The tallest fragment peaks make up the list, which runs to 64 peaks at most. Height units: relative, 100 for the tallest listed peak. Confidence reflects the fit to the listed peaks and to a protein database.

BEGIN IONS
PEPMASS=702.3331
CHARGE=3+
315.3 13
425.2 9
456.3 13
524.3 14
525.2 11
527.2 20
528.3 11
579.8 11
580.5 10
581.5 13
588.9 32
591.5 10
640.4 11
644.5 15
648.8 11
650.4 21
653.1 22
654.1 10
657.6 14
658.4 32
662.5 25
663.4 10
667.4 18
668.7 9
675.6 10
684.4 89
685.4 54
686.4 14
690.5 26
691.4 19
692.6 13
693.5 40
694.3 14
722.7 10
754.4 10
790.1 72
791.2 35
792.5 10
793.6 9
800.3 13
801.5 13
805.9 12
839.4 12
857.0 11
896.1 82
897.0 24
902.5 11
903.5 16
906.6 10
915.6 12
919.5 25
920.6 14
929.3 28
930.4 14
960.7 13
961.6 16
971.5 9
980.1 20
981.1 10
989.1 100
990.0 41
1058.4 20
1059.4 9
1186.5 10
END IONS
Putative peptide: KGEPDSGEEEKQESVTVEK
Reliability: confident, 99%
PTMs: none; Chemical formula: C86H141N23O38; Error: -1.6 ppm; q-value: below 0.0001; Measured neutral mass: 2103.977 Da; Stretches of unproven order: P4-D5, S6-E8, Q12-E13, S14-V17, E18-K19
Ion assignments: 989.1 y18(2+), 896.1 y16(2+), 790.1 y14(2+), 588.9 y10(2+), 929.3 b9, 662.5 y6, 919.5 y8, 1058.4 b10, 980.1 b18(2+) or y18-H2O(2+), 527.2 b5, 524.3 y9(2+), 930.4 b9 M+1, 920.6 y8 M+1, 800.3 b8, 960.7 y17(2+), 456.3 b9-H2O(2+), 915.6 b17(2+), 857.0 b16-H2O(2+), 648.8 b12-H2O(2+), 1186.5 b11, 663.4 y6 M+1, 906.6 b17-H2O(2+), 1059.4 b10 M+1

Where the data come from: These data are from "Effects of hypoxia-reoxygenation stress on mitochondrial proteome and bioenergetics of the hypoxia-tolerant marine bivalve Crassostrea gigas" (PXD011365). The analysed material came from Magallana gigas. Recorded for this sample: material: gill mitochondria; extract: phosphoprotein-enriched mitochondrial proteins. Digestion was done with trypsin. The fragment scans are low resolution (about ±0.5 m/z).